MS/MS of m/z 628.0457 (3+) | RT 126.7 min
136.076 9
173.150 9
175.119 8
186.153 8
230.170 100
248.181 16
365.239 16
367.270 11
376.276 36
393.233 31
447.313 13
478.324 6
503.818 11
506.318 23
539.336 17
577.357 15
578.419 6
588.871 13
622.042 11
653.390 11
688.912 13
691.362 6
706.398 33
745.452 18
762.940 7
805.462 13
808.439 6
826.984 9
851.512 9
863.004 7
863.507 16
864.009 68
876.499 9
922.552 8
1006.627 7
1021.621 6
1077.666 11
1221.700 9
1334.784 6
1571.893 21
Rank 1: (tmt)-YLAEVASGEK(tmt)K(tmt)
ID confidence: 0.99
Other possibilities: nothing close
Theoretical neutral mass: 1881.1180 Da
Explained intensity: 63%
Backbone bonds with an ion: 8 of 10
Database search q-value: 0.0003
Source protein: 14-3-3 protein eta (YWHAH, Q04917)
Residues: 133-143
Taxon: Homo sapiens
Observed mass: 1881.115 Da
Ions assigned:
* 376.276 = y1
* 367.270 = y2 2+
* 1006.627 = y5
* 503.818 = y5 2+
* 1077.666 = y6
* 539.336 = y6 2+
* 588.871 = y7 2+
* 653.390 = y8 2+
* 688.912 = y9 2+
* 745.452 = y10 2+
* 393.233 = b1
* 506.318 = b2
* 577.357 = b3
* 706.398 = b4
* 805.462 = b5
* 876.499 = b6
* 365.239 = a1
* 478.324 = a2
* 622.042 = prec-H2O 3+
* 136.076 = immonium Y
* 230.170 = whole tag

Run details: The biological source of the sample is Homo sapiens. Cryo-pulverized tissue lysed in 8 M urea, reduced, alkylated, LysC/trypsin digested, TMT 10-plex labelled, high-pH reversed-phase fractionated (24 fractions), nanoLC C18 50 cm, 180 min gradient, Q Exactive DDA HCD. Experimental condition: material: lung tissue; clinical group: never-smoker lung adenocarcinoma without EGFR or ALK alteration; extract: tryptic peptides, high-pH reversed-phase fraction, global proteome; fraction: 8. Protease used: trypsin. The mass spectrometer used was Q Exactive, with HCD as the fragmentation method.